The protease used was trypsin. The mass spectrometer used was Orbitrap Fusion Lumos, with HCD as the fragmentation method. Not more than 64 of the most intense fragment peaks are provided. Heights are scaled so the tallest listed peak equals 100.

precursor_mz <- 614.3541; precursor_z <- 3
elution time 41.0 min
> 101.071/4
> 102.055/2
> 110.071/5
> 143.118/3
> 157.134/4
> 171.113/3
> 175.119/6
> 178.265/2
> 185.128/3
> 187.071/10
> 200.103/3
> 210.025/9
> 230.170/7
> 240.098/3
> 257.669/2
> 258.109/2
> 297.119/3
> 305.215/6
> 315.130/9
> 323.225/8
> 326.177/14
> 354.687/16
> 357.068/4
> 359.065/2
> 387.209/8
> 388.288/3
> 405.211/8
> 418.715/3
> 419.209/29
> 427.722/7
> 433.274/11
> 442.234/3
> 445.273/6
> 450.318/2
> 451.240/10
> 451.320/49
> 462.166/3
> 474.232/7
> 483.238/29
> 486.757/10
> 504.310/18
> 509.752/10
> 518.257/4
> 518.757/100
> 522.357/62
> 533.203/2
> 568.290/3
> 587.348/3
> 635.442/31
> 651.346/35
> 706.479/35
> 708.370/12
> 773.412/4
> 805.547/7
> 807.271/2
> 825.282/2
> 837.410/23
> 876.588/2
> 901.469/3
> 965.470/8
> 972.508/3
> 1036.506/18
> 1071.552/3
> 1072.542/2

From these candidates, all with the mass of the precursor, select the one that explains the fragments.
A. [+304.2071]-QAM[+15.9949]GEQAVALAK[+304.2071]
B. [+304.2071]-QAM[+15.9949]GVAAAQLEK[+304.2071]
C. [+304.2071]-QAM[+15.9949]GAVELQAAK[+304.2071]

A, that is, [+304.2071]-QAM[+15.9949]GEQAVALAK[+304.2071]. How many b and y ions does each candidate match? 13 for A, 5 for B and 6 for C.

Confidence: 0.99
Annotated peaks:
101.071: immonium Q
102.055: immonium E
143.118: internal-AV-CO
157.134: internal-AL-CO
171.113: internal-AV
185.128: internal-AL
187.071: internal-GE
200.103: internal-QA
240.098: internal-EQ-H2O
258.109: internal-EQ
297.119: internal-GEQ-H2O
305.215: intact tag
315.130: internal-GEQ
433.274: b1
451.320: y1
462.166: internal-M[+15.9949]GEQ
504.310: b2
522.357: y2
587.348: y9-NH3(2+)
635.442: y3
651.346: b3
706.479: y4
708.370: b4
773.412: b5-CH4SO
805.547: y5
837.410: b5
876.588: y6
901.469: b6-CH4SO
965.470: b6
972.508: b7-CH4SO
1036.506: b7